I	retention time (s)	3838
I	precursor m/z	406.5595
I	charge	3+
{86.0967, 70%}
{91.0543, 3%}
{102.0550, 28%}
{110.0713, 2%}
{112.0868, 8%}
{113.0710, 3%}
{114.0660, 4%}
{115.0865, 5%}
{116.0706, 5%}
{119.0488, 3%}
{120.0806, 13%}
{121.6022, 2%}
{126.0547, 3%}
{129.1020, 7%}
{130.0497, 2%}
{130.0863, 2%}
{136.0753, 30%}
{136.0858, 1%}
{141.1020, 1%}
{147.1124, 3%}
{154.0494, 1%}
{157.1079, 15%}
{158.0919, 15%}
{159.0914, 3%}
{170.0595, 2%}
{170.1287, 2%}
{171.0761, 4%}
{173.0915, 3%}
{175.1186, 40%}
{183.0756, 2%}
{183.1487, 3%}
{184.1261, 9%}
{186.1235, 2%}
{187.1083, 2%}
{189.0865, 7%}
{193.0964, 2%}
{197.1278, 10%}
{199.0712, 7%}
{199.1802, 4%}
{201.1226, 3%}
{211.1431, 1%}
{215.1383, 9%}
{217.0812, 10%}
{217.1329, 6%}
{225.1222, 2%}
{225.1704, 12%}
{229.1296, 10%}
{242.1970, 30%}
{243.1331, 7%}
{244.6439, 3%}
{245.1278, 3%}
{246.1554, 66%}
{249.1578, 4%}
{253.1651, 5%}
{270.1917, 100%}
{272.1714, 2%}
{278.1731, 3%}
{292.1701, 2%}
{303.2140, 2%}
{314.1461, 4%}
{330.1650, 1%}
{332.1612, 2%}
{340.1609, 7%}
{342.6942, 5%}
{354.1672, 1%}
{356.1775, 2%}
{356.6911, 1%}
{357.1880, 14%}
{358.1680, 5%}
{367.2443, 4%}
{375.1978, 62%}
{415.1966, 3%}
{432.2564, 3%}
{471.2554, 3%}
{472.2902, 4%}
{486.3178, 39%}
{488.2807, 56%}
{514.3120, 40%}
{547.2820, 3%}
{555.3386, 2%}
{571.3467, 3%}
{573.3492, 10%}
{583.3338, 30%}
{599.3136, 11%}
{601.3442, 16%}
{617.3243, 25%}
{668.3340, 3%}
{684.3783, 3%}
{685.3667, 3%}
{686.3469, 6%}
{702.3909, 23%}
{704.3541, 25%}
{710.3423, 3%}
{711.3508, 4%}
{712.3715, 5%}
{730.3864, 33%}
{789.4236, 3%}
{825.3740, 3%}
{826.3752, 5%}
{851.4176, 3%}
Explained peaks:
- 175.1186: y1
- 246.1554: y2
- 375.1978: y3
- 488.2807: y4
- 244.6439: y4^2
- 617.3243: y5
- 704.3541: y6
- 851.4176: y7
- 270.1917: b2
- 367.2443: b3
- 184.1261: b3^2
- 514.3120: b4
- 601.3442: b5
- 730.3864: b6
- 157.1079: y1-H2O
- 158.0919: y1-NH3
- 229.1296: y2-NH3
- 357.1880: y3-H2O
- 358.1680: y3-NH3
- 471.2554: y4-NH3
- 599.3136: y5-H2O
- 686.3469: y6-H2O
- 253.1651: b2-NH3
- 583.3338: b5-H2O
- 292.1701: b5-H2O^2
- 712.3715: b6-H2O
- 356.6911: b6-H2O^2
- 242.1970: a2
- 486.3178: a4
- 573.3492: a5
- 702.3909: a6
- 183.1487: int IP-CO
- 189.0865: int SE-CO
- 199.0712: int SE-H2O
- 211.1431: int IP
- 215.1383: int EI-CO
- 217.0812: int SE
- 217.1329: int PF-CO
- 225.1222: int EI-H2O
- 243.1331: int EI
- 245.1278: int PF
- 330.1650: int SEI
- 332.1612: int PFS
- 86.0967: immonium L/I
- 102.0550: immonium E
- 112.0868: immonium R-NH3
- 120.0806: immonium F
Peptide matches:
  RIPFSEIEAR 0.99
Formula: C54H88N16O16
Error: +0.2 ppm
Bond coverage: 8 of 9
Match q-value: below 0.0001
Organism: Mytilus edulis
Neutral mass: 1216.657 Da

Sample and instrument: The sample under study is from Mytilus edulis. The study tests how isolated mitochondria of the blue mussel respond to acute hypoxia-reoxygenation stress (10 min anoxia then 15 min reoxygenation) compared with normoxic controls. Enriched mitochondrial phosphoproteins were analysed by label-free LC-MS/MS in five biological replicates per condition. Recorded for this sample: material: digestive gland mitochondria; extract: phosphoprotein enrichment; treatment: hypoxia-reoxygenation (10 min anoxia, 15 min reoxygenation). Enzymatic digestion was performed using trypsin. Note that the instrument was Q Exactive.